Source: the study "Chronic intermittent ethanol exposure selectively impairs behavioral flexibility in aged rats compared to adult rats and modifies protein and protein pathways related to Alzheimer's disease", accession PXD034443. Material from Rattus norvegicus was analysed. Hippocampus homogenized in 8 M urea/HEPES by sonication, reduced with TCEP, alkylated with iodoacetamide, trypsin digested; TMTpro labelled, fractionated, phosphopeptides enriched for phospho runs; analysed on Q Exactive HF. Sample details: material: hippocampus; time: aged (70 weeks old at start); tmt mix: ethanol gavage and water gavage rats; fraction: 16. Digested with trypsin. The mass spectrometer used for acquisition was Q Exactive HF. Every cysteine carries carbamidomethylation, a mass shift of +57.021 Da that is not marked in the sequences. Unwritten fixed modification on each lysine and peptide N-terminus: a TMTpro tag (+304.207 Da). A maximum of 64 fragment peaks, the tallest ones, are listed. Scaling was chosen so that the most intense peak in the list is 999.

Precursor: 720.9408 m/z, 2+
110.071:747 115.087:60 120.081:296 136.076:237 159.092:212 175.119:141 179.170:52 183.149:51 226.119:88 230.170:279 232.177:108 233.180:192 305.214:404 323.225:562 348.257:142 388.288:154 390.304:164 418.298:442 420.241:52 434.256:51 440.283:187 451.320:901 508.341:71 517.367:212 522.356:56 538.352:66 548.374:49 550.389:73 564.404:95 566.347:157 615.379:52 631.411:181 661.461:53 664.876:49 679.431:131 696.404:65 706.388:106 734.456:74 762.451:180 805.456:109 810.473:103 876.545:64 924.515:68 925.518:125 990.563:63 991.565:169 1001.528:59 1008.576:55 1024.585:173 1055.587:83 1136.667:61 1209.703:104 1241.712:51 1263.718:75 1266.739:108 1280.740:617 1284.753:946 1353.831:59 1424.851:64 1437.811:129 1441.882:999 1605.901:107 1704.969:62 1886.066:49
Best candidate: IVNMLDK 70% / LVNMLDK 30%
Leucine and isoleucine cannot be told apart here.
Fragment assignments under the best match:
* 305.214 = tag ion
* 390.304 = a1
* 418.298 = b1
* 451.320 = y1
* 517.367 = b2
* 566.347 = y2
* 631.411 = b3
* 679.431 = y3
* 734.456 = a4
* 762.451 = b4
* 810.473 = y4
* 924.515 = y5
* 990.563 = b6